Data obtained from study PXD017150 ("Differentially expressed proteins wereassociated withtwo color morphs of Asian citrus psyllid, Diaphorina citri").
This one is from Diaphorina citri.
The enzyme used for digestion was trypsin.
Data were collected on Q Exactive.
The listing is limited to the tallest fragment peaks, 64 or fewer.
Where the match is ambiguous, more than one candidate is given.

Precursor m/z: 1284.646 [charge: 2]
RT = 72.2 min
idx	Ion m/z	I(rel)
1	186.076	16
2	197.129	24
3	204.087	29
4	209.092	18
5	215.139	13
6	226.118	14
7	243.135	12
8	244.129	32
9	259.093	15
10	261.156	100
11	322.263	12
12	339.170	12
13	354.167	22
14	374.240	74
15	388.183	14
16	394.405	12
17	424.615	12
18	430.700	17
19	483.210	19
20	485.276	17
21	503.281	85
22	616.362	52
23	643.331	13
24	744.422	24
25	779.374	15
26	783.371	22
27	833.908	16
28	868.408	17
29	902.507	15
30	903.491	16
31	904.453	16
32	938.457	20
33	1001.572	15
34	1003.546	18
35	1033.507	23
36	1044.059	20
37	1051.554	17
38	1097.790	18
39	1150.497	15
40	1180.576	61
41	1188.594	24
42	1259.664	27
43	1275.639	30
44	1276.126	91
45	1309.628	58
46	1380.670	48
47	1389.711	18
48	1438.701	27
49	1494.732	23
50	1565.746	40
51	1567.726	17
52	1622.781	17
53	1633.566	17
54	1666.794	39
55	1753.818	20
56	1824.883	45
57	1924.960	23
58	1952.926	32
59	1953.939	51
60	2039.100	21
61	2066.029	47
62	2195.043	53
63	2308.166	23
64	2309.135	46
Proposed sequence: ELE(-h2o)ELGERLEEAGGATSAQIELNK
How sure: doubtful
Not ruled out: ELEELGE(-h2o)RLEEAGGATSAQIELNK (doubtful); ELEE(-h2o)LGERLEEAGGATSAQIELNK (doubtful); ELEELGERLE(-h2o)EAGGATSAQIELNK (doubtful)
The peaks do not settle the modification site.
Ion assignments, assuming the first: 261.16 -> y2, 1276.13 -> prec-NH3++, 503.28 -> y4, 374.24 -> y3, 1180.58 -> b10, 1309.63 -> b11, 2195.04 -> b21, 616.36 -> y5, 1953.94 -> b19 isotope, 1380.67 -> b12, 2066.03 -> b20, 2309.14 -> y22-NH3, 1824.88 -> b18, 1565.75 -> b15, 1666.79 -> b16, 244.13 -> y2-NH3, 1952.93 -> b19, 1275.64 -> prec-H2O++, 1259.66 -> y13, 744.42 -> y6, 1494.73 -> b14, 2308.17 -> b22, 1033.51 -> b20++, 783.37 -> b15++, 354.17 -> b3, 938.46 -> b8, 1753.82 -> b17, 483.21 -> b4, 1003.55 -> y9, 1051.55 -> b9, 868.41 -> b17-H2O++, 485.28 -> y4-H2O, 833.91 -> b16++, 902.51 -> y8, 259.09 -> int EE, 388.18 -> int TSAQ, 215.14 -> a2, 243.14 -> b2